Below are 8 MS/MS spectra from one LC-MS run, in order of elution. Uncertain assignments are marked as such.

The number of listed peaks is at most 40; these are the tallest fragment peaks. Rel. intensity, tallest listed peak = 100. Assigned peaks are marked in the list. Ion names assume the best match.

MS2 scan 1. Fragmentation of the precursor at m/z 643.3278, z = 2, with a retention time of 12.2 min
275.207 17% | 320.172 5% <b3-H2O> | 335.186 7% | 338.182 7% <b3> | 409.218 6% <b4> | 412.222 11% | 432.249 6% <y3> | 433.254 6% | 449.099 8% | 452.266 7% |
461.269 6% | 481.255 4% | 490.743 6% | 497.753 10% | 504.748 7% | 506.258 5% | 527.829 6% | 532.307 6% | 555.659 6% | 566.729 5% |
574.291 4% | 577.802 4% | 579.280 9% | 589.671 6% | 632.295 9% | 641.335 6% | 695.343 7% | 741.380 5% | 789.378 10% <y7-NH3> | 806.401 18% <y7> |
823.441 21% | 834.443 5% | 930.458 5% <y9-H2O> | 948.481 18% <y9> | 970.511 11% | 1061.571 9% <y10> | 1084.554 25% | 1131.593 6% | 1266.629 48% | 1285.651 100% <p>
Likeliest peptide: HSLAATSADREK
Estimated confidence: 90%
Calculated mass: 1284.6422 Da
Precursor error: -0.9 ppm
Share of listed intensity explained: 39%
Taxon: Caulobacter vibrioides

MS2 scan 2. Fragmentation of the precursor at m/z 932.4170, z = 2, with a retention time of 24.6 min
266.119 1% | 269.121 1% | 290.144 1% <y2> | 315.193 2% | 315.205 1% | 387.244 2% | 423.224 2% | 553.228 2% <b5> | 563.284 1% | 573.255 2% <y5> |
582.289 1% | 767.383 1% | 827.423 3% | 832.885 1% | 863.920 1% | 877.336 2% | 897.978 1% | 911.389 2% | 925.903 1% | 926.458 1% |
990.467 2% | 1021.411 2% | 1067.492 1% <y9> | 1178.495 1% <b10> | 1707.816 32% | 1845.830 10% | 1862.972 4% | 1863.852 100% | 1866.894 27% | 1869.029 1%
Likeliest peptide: EASHQLMDHELPDADR
Estimated confidence: 90%
Calculated mass: 1862.8217 Da
Precursor error: -1.2 ppm
Share of listed intensity explained: 4%
Taxon: Caulobacter vibrioides

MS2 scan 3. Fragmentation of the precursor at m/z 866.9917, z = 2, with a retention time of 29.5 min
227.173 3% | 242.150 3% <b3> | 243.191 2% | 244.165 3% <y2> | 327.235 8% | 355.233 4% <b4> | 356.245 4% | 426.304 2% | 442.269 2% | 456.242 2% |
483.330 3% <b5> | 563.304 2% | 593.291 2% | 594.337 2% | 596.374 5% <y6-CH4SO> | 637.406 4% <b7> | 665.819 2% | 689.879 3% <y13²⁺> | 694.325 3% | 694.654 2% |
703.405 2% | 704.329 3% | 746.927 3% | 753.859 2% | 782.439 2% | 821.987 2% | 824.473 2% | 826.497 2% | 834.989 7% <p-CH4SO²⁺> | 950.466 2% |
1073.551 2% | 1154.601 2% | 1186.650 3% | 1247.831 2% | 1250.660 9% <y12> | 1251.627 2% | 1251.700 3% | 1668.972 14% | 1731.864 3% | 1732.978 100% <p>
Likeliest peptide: AVALKPGADHIM[Oxidation]VIGPK
Estimated confidence: 90%
Calculated mass: 1731.9706 Da
Precursor error: -1.0 ppm
Share of listed intensity explained: 61%
Taxon: Caulobacter vibrioides

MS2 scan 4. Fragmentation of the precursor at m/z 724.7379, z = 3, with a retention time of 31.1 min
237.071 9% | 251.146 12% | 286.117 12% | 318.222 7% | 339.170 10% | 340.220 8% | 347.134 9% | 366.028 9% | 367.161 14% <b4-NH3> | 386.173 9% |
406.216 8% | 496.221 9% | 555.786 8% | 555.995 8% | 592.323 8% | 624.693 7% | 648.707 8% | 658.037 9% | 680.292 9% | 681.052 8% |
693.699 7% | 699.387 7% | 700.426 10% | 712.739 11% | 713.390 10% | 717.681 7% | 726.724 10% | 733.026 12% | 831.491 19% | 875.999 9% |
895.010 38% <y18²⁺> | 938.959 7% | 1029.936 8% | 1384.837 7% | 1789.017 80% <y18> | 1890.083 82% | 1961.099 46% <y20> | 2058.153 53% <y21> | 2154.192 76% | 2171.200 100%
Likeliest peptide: NPATGATIEIAASKKVGFTPAK
Estimated confidence: 60%

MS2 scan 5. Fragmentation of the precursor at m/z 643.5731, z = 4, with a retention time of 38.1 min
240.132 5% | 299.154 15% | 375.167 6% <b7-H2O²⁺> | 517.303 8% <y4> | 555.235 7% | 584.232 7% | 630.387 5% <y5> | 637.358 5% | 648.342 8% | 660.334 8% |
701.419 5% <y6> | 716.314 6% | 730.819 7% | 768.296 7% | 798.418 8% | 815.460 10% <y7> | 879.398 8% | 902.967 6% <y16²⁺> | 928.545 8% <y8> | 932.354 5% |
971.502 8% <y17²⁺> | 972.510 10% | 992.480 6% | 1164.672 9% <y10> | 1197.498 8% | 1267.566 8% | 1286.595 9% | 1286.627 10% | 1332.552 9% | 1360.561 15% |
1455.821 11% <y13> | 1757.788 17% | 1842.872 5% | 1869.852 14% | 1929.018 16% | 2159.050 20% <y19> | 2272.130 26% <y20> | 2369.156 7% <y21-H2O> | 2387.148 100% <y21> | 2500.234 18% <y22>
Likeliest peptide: ALDLGC[Carbamidomethyl]HEGYPGHHVLNALLEQK
Estimated confidence: 99%
Calculated mass: 2570.2700 Da
Precursor error: -2.6 ppm
Share of listed intensity explained: 53%
Taxon: Caulobacter vibrioides

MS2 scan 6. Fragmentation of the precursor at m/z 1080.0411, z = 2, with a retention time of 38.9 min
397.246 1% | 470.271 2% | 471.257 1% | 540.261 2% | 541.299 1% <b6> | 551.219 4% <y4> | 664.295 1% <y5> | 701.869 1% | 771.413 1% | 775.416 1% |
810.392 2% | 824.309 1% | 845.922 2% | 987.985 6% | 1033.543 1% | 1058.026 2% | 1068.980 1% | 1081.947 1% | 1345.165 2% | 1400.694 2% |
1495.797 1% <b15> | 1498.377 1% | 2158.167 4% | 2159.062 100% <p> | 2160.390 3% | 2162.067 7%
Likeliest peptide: ADIGIALDGDADRLVIC[Carbamidomethyl]DEK
Estimated confidence: 60%

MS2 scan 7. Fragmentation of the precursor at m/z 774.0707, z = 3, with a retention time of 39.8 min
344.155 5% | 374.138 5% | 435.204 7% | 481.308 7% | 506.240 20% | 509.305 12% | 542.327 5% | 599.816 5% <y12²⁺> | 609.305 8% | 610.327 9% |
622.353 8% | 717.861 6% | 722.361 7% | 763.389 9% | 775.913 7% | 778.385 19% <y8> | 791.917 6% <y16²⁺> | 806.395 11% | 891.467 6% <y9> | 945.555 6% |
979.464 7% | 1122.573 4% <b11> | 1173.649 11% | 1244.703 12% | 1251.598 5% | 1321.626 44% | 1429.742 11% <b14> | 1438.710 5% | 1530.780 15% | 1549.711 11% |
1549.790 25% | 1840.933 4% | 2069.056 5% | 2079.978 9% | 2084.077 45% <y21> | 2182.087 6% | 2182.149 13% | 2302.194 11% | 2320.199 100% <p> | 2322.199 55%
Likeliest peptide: HVTGETLLVDGGLHLGGASLSMR
Estimated confidence: 60%

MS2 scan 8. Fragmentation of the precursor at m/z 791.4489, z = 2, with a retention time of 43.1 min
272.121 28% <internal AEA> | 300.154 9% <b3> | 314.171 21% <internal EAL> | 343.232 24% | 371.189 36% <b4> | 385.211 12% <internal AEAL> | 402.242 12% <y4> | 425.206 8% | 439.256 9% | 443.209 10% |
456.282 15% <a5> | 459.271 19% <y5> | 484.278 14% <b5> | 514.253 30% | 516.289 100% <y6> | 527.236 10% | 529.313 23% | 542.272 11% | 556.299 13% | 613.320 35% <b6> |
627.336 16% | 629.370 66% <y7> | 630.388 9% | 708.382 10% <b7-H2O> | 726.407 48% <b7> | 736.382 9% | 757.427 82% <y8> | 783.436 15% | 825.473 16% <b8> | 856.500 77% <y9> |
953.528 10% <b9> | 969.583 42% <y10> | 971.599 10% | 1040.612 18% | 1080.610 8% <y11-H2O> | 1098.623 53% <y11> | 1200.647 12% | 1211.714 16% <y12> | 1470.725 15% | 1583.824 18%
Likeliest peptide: VAEALELVQLGGLGGR
Estimated confidence: 99%
Calculated mass: 1580.8886 Da
Precursor error: -3.4 ppm
Share of listed intensity explained: 74%
Taxon: Caulobacter vibrioides

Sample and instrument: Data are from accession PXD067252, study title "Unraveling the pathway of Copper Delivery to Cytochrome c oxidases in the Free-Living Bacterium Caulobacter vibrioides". In terms of species, the sample is from Caulobacter vibrioides NA1000. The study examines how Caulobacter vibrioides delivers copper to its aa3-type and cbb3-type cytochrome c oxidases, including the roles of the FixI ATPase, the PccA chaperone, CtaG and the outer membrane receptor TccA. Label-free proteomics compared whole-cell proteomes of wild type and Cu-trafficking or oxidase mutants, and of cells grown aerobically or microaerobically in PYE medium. Conditions of this sample: strain: NA1000; material: whole cells. Proteins were proteolysed with trypsin. Which instrument? timsTOF Pro.